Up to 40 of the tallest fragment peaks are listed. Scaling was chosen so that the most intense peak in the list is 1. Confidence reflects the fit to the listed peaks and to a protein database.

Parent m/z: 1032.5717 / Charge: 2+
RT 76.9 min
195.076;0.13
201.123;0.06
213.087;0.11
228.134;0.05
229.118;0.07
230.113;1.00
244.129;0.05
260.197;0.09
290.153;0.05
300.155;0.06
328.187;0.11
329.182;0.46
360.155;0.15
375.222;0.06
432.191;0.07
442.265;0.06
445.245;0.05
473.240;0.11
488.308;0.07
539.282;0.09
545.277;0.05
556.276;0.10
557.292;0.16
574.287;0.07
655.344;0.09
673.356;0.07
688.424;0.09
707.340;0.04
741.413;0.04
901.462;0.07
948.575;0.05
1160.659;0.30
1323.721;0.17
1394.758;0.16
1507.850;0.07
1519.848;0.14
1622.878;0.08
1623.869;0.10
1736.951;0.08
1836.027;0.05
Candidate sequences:
#1 TQVLDIAYPDFITVLN(+0.98)KL: 0.99
Mods: deamidation on N16
Molecular formula: C97H154N20O29
Share of listed intensity explained: 82%
Backbone bonds with an ion: 12 of 17
Protein match: 3-phosphoshikimate 1-carboxyvinyltransferase (aroA, A3DGD9)
Neutral mass: 2063.129 Da
Order not fixed by the main ion series: T1-Q2, P9-D10, F11-I12, T13-V14, K17-L18
Matched peaks:
195.076;0.13 "?"
201.123;0.06 "internal TV"
213.087;0.11 "b2-NH3"
228.134;0.05 "internal QV"
229.118;0.07 "internal LD"
230.113;1.00 "b2"
244.129;0.05 "internal N(+0.98)K"
260.197;0.09 "y2"
290.153;0.05 "?"
300.155;0.06 "internal DIA"
328.187;0.11 "internal VLD"
329.182;0.46 "b3"
360.155;0.15 "internal PDF"
375.222;0.06 "y3"
432.191;0.07 "?"
442.265;0.06 "b4"
445.245;0.05 "internal IAYP"
473.240;0.11 "internal PDFI"
488.308;0.07 "y4"
539.282;0.09 "b5-H2O"
545.277;0.05 "?"
556.276;0.10 "?"
557.292;0.16 "b5"
574.287;0.07 "internal PDFIT"
655.344;0.09 "?"
673.356;0.07 "internal PDFITV"
688.424;0.09 "y6"
707.340;0.04 "?"
741.413;0.04 "b7"
901.462;0.07 "?"
948.575;0.05 "y8"
1160.659;0.30 "y10"
1323.721;0.17 "y11"
1394.758;0.16 "y12"
1507.850;0.07 "y13"
1519.848;0.14 "?"
1622.878;0.08 "y14"
1623.869;0.10 "y14 13C"
1736.951;0.08 "?"
1836.027;0.05 "?"

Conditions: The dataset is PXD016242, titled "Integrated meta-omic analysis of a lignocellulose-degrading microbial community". Sample conditions: organism: SEM1b microbial consortium (Ruminiclostridium thermocellum, Coprothermobacter proteolyticus, Methanothermobacter thermautotrophicus and others); material: cells from culture; medium: spruce cellulose medium; time: 23 h. Protein digestion was performed with trypsin. For these measurements the instrument was Q Exactive and fragmentation was done by HCD.